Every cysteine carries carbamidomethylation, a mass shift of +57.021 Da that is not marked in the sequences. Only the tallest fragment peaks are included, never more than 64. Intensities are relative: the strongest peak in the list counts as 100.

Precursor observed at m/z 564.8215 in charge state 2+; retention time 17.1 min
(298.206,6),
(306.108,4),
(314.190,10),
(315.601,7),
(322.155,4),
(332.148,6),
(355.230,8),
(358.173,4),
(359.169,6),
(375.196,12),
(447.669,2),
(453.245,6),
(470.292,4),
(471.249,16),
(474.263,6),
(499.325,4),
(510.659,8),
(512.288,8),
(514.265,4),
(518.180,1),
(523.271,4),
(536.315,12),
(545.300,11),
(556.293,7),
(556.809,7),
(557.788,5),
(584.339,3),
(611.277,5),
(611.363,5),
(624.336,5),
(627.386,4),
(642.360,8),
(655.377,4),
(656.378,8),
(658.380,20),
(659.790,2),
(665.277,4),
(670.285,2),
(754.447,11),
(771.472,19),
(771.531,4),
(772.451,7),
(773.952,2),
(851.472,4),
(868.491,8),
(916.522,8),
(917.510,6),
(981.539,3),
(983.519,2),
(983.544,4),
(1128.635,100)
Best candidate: GGDKILAVNNK
Match confidence: firm
PTMs: none
Calculated mass: 1127.6299 Da
Precursor error: -1.3 ppm
Cleavages seen: 7 of 10
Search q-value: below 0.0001
Protein: Predicted metalloprotease, contains C-terminal PDZ domain (SAMN05444388_105107, A0A1M5NS18)
Position in protein: 540-550
Species: Flavobacterium johnsoniae
Residues whose order the peaks leave open: G2-K4, N10-K11
Explained peaks: 358.173 b4; 375.196 y3; 453.245 b5-H2O; 471.249 b5; 474.263 y4; 536.315 y10^2; 545.300 y5; 584.339 b6; 627.386 a7; 655.377 b7; 658.380 y6; 754.447 b8; 771.472 y7; 851.472 b9-NH3; 868.491 b9; 1128.635 p

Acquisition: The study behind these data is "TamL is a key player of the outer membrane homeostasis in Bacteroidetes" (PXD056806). The analysed material came from Flavobacterium johnsoniae. Sample conditions: medium: CYE medium. Cleaved with trypsin. Instrument | timsTOF Pro.